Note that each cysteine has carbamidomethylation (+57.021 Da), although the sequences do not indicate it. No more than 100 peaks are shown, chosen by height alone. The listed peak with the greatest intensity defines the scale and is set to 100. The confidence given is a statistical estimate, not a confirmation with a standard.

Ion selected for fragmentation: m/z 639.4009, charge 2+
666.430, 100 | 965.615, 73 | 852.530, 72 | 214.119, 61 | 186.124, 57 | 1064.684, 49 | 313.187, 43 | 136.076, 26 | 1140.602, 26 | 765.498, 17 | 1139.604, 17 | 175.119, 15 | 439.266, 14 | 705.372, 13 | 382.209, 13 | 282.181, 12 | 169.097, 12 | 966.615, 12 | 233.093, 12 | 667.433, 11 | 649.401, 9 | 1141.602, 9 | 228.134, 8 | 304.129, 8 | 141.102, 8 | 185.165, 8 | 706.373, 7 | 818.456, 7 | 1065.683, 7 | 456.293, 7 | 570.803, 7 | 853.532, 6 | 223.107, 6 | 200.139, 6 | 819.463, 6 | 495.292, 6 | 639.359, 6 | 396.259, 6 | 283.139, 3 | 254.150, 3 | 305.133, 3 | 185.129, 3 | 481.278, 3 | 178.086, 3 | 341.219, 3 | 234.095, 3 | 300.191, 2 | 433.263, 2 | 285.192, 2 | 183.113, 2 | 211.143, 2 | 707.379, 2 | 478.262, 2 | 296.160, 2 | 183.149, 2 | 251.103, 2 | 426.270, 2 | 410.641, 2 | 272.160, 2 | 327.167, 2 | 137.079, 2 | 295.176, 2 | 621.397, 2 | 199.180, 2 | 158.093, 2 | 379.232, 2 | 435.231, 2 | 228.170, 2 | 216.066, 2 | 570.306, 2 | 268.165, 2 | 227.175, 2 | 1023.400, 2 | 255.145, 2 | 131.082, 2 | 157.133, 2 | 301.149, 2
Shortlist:
1. NVVISVPLPALR, probability 99%
Formula: C59H104N16O15
Monoisotopic mass: 1276.7867 Da
Mass error: +0.4 ppm
Matched intensity: 71%
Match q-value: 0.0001
Residues whose order the peaks leave open: N1-V2, P7-L8, P9-L11
Peak annotations:
int(PA-CO)	141.102
int(AL-CO)	157.133
y1-NH3	158.093
int(PA)	169.097
y1	175.119
int(PL-CO)	183.149
int(AL)	185.129
a2	186.124
int(PL)	211.143
b2	214.119
int(LPA)	282.181
a3	285.192
b3-H2O	295.176
b3-NH3	296.160
int(VIS)	300.191
b3	313.187
int(PLPA)	379.232
b4	426.270
y4-NH3	439.266
y4	456.293
b5-H2O	495.292
y6-NH3	649.401
y6	666.430
y6 iso1	667.433
y7	765.498
y8	852.530
y8 iso1	853.532
y9	965.615
y9 iso1	966.615
y10	1064.684
y10 iso1	1065.683

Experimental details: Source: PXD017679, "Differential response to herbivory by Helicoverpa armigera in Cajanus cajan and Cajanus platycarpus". The sample was obtained from Cajanus cajan. Recorded for this sample: material: leaf. The protease used was trypsin. The instrument used was Q Exactive HF.